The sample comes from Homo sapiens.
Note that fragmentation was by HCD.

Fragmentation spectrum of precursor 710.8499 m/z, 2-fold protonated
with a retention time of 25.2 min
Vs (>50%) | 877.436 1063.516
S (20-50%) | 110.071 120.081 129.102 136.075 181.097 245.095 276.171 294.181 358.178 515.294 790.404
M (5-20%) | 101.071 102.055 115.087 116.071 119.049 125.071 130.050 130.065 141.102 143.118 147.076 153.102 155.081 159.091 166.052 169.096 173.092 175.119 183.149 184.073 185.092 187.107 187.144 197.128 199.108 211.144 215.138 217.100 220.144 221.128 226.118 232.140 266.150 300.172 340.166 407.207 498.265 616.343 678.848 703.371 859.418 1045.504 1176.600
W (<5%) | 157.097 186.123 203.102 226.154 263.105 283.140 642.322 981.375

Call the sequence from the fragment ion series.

Precursor m/z 710.8499 at 2+ works out to 1419.685 Da neutral mass.

y ladder, read from the C-terminal end, beginning with water plus a proton (19.018):
y1 175.119: +156.101 = R
y2 232.140: +57.021 = G
y 515.294: +283.154 = unidentified residues
y 616.343: +101.049 = T
y 703.371: +87.028 = S
y 790.404: +87.033 = S
y 877.436: +87.032 = S
y 1063.516: +186.080 = W
y 1176.600: +113.084 = L/I
Gap from the last y ion to MH+: 244.09 = perhaps M(+15.99) + P (order unknown)

b series from the N-terminal end, starting value H+ (1.007):
b2 245.095: +244.088 = perhaps D + E, or M(+15.99) + P (order unknown)
b3 358.178: +113.083 = L/I

These steps get as far as [244.088]LWSSST[283.154]GR, leaving the gaps open. Leu and Ile weigh the same, so both are written L.

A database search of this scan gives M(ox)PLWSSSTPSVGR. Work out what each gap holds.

244.088: M(ox)P, 244.088 by calculation
283.154: PSV, 283.153 by calculation
Whole peptide: calculated 1419.682 Da, measured 1419.685.

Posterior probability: 99%
Matched peaks:
  877.436 y9
  1063.516 y10
  358.178 b3
  245.095 b2
  790.404 y8
  181.097 b2-CH4SO
  294.181 b3-CH4SO
  515.294 y5
  129.102 internal-VG-CO
  703.371 y7
  159.091 imm W
  1176.600 y11
  678.848 precursor-CH4SO++
  211.144 internal-PL
  183.149 internal-PL-CO
  187.107 internal-SV
  340.166 b3-H2O
  498.265 y5-NH3
  175.119 y1
  616.343 y6
  217.100 a2
  169.096 internal-SV-H2O
  1045.504 y10-H2O
  300.172 internal-LW
  232.140 y2
  859.418 y9-H2O
  185.092 internal-PS
  199.108 internal-TP
  157.097 internal-VG